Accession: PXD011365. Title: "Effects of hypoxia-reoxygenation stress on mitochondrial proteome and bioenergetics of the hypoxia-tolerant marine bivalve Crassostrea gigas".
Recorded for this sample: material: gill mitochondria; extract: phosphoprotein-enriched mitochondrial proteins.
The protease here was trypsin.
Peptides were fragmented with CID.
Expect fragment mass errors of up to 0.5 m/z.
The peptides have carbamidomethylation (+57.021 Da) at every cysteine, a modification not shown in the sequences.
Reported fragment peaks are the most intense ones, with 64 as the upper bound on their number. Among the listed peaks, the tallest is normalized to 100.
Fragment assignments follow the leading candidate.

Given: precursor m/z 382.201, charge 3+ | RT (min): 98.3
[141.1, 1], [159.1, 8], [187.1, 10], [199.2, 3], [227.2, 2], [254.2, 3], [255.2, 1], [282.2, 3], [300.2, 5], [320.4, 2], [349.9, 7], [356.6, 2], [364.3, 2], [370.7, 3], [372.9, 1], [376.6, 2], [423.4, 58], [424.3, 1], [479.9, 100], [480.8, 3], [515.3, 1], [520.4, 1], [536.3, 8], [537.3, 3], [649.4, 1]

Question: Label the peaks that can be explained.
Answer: {"y5++": 349.9, "y6++ +F": 423.4, "y7++ +L": 479.9, "y7+++": 320.4, "b2 +DA": 187.1, "b3 +L": 300.2, "b3-H2O": 282.2}

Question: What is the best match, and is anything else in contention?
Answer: DALFWSHLR (99%)